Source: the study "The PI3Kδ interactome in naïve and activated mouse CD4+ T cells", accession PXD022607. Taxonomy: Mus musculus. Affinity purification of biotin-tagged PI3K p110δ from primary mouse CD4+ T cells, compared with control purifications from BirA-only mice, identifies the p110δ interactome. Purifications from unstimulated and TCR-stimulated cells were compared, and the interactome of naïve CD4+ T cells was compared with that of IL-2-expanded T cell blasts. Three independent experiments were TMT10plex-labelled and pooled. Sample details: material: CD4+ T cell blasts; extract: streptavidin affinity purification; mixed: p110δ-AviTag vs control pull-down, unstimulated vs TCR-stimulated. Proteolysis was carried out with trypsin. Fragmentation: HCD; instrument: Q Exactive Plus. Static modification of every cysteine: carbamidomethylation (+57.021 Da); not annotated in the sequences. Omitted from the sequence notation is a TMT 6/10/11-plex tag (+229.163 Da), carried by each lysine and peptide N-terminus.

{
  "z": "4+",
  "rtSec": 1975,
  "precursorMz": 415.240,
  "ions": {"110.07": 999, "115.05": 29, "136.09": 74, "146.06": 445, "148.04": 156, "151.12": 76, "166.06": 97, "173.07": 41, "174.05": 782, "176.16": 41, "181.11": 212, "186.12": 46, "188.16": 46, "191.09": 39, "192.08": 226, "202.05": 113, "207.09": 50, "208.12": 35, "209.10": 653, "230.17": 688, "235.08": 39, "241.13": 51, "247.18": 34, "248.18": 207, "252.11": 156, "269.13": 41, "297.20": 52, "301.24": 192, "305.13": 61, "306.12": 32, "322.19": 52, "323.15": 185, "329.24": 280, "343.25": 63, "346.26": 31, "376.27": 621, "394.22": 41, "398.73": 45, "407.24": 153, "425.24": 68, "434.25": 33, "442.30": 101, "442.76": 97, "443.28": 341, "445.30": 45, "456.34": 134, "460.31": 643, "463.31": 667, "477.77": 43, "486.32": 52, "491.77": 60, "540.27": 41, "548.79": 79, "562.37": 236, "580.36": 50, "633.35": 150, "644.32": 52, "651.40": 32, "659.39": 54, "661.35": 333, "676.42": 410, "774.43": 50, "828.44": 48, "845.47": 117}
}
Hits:
  VNW[Dioxidation]LAHNVSK | 90%
Modifications: dioxidation on W3 | Matched intensity: 63% | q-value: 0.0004 | Precursor neutral mass: 1656.931 Da | Stretches of unproven order: none
Peak labels: immonium H at 110.07, internal-AH-CO at 181.11, internal-AH at 209.10, intact tag at 230.17, internal-HN at 252.11, a1 at 301.24, internal-LAH at 322.19, internal-AHN at 323.15, b1 at 329.24, y1 at 376.27, y5-NH3++ at 398.73, y5++ at 407.24, y6-NH3++ at 434.25, y6++ at 442.76, b2 at 443.28, y2-H2O at 445.30, y2 at 463.31, b6++ at 491.77, b7-NH3++ at 540.27, b7++ at 548.79, y3 at 562.37, a3 at 633.35, b3-NH3 at 644.32, y4-NH3 at 659.39, b3 at 661.35, y4 at 676.42, b4 at 774.43, b5-NH3 at 828.44, b5 at 845.47